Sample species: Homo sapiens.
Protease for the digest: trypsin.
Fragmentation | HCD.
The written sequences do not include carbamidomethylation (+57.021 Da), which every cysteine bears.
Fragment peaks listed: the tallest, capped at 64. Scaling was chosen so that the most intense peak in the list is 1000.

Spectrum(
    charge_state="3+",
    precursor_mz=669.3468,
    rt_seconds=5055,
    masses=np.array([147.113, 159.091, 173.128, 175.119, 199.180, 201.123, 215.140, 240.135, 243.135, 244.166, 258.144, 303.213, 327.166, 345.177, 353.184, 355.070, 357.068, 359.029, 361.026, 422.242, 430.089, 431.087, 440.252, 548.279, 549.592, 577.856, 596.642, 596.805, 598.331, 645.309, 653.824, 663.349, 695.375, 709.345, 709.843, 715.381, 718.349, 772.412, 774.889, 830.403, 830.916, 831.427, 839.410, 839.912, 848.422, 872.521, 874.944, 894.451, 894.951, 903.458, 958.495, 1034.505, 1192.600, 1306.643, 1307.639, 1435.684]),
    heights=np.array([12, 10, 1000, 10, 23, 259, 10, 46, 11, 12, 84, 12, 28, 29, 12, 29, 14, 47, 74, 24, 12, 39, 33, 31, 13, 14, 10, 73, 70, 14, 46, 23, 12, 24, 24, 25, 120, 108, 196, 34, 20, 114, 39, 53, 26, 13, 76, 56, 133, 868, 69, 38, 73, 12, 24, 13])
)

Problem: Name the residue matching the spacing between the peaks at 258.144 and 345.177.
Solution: The spacing comes out at 87.033. That corresponds to serine (S), residue mass 87.032.

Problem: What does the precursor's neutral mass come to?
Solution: It comes to 2005.019 Da, via (m/z − 1.00728) × 3.

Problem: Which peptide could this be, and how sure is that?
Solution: SIGSLLENPHWGPWERK (99%)

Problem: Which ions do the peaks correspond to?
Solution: y1 147.113; Imm-W 159.091; a2 173.128; b2 201.123; internal LE-CO 215.140; b3-H2O 240.135; internal LE 243.135; b3 258.144; y2 303.213; b4-H2O 327.166; b4 345.177; b5-H2O 440.252; y8^2 548.279; y9^2 596.805; y10-NH3^2 645.309; y10^2 653.824; parent-H2O^3 663.349; y11-H2O^2 709.345; y11-H2O^2 13C 709.843; y5 715.381; y11^2 718.349; y6 772.412; y12^2 774.889; y13^2 831.427; y14^2 874.944; b9-NH3 894.451; y15-NH3^2 894.951; y15^2 903.458; y7 958.495; y9 1192.600; y10 1306.643; y11 1435.684

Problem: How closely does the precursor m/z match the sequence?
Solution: Error +0.8 ppm vs. calculated m/z 669.3463.

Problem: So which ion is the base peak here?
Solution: The ion at m/z 173.128 is a2, corresponding to the first 2 residues (SI), charge 1+, minus CO.

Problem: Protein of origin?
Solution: Transcription factor 20 (TCF20, Q9UGU0), residues 807 to 823.

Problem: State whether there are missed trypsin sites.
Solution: 1 found, after R16.